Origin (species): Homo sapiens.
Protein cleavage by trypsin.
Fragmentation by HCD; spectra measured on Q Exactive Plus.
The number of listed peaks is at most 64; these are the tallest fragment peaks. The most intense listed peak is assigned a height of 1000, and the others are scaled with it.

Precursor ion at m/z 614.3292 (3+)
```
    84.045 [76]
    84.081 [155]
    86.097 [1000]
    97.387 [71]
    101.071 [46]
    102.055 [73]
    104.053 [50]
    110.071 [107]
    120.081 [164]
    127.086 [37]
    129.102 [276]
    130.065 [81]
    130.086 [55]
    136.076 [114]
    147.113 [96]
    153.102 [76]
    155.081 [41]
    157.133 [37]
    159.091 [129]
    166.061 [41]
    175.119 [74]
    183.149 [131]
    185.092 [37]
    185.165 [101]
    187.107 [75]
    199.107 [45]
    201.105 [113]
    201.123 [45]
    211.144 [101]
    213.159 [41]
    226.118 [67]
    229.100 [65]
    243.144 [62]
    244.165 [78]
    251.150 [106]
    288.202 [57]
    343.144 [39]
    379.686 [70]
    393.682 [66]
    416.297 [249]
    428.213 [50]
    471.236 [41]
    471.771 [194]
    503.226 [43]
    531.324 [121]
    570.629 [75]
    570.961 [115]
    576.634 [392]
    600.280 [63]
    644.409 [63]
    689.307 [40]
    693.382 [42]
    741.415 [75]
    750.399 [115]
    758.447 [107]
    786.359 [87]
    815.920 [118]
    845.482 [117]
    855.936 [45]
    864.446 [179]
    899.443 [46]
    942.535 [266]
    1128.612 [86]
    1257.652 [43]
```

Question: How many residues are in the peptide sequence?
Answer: Residue count: 15.

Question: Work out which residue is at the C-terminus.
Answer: K, lysine.

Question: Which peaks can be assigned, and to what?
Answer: 147.113 (y1), 416.297 (y3), 531.324 (y4), 644.409 (y5), 758.447 (y6), 845.482 (y7), 942.535 (y8), 471.771 (y8 2+), 1128.612 (y9), 1257.652 (y10), 693.382 (y11 2+), 750.399 (y12 2+), 815.920 (y13 2+), 864.446 (y14 2+), 576.634 (y14 3+), 211.144 (b2), 899.443 (b7), 129.102 (y1-H2O), 130.086 (y1-NH3), 855.936 (y14-NH3 2+), 183.149 (a2), 185.092 (internal PS), 201.105 (internal PM-CO), 229.100 (internal PM), 243.144 (internal NK), 343.144 (internal PMN), 471.236 (internal PMNK), 503.226 (internal MNKE), 600.280 (internal PMNKE), 786.359 (internal PMNKEW), 84.045 (Imm-E-H2O), 84.081 (Imm-K-NH3), 86.097 (Imm-L/I), 102.055 (Imm-E), 104.053 (Imm-M), 159.091 (Imm-W)

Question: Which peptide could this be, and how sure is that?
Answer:
1. LPMNKEWPSNLDLRK (confidence 99%)